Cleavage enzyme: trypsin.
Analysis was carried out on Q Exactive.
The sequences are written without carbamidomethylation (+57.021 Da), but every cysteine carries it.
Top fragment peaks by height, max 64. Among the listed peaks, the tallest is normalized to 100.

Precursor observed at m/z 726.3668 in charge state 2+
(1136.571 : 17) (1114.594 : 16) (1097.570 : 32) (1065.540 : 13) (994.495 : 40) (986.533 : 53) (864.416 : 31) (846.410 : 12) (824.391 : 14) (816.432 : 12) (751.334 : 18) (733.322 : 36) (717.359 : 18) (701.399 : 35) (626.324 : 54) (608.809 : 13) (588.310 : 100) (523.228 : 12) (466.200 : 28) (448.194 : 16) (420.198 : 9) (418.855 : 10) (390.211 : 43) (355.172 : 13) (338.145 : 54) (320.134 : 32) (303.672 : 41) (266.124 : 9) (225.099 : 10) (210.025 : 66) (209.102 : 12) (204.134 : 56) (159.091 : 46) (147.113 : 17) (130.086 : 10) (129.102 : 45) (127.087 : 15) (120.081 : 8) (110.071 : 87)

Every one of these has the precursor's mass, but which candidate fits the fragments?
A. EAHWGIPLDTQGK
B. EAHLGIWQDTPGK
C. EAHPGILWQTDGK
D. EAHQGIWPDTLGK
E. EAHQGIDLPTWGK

The peptide is EAHQGIDLPTWGK (E).

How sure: very high, 99%
Matched peaks:
  147.113 y1
  204.134 y2
  390.211 y3
  588.310 y5
  701.399 y6
  816.432 y7
  986.533 y9
  1114.594 y10
  626.324 y11 2+
  338.145 b3
  466.200 b4
  523.228 b5
  751.334 b7
  864.416 b8
  129.102 y1-H2O
  130.086 y1-NH3
  1097.570 y10-NH3
  320.134 b3-H2O
  448.194 b4-H2O
  733.322 b7-H2O
  846.410 b8-H2O
  717.359 precursor-H2O 2+
  209.102 internal AH
  266.124 internal HQ
  110.071 H immonium
  159.091 W immonium